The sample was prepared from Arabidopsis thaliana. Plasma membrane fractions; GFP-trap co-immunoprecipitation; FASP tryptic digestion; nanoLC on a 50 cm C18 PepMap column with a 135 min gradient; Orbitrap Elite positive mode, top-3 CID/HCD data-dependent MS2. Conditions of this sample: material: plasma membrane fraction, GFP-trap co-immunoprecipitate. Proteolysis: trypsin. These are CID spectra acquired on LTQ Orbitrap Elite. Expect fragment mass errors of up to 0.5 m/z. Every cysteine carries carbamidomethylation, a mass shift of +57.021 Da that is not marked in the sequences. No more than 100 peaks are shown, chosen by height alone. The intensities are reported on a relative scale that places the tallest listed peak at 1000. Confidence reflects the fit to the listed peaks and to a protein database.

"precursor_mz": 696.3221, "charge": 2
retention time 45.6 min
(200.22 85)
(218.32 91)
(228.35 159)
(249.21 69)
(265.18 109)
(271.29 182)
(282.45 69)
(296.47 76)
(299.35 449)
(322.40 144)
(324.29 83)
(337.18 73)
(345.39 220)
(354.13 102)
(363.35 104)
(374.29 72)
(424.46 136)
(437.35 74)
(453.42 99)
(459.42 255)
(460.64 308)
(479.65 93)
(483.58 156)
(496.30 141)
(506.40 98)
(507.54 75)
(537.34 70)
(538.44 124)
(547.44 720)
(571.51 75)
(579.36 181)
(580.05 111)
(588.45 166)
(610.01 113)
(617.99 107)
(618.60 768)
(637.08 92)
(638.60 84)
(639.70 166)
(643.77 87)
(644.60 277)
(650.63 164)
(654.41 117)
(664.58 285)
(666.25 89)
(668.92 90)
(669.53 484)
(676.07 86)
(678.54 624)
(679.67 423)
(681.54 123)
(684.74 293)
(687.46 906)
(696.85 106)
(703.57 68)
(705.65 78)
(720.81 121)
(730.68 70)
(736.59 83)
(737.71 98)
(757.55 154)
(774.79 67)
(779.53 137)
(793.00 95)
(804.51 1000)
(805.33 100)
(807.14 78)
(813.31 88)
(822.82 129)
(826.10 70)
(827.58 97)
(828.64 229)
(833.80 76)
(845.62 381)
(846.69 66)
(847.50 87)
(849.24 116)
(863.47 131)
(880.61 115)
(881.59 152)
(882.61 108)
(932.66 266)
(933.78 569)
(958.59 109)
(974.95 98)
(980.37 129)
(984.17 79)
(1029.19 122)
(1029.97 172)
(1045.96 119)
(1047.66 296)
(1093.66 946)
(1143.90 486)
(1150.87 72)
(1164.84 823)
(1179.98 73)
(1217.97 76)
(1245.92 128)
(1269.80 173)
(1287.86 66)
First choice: NLACEWASDGIR [0.99]
Modifications: only the fixed ones; Precursor error: -0.2 ppm; Matched intensity: 50%; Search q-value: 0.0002; Protein: Tropinone reductase homolog At1g07440 (At1g07440, P0DKI3); Organism: Arabidopsis thaliana
Annotated peaks:
| m/z | ion |
|---|---|
| 345.39 | y3 |
| 460.64 | y4 |
| 547.44 | y5 |
| 618.60 | y6 |
| 804.51 | y7 |
| 933.78 | y8 |
| 1093.66 | y9 |
| 1164.84 | y10 |
| 639.70 | y11++ |
| 228.35 | b2 |
| 299.35 | b3 |
| 459.42 | b4 |
| 588.45 | b5 |
| 774.79 | b6 |
| 845.62 | b7 |
| 932.66 | b8 |
| 1047.66 | b9 |
| 1217.97 | b11 |
| 282.45 | b3-NH3 |
| 571.51 | b5-NH3 |
| 757.55 | b6-NH3 |
| 827.58 | b7-H2O |
| 828.64 | b7-NH3 |
| 200.22 | a2 |
| 271.29 | a3 or y2-NH3 |
| 687.46 | parent-H2O++ |
| 805.33 | y7 iso1 |
| 846.69 | b7 iso1 |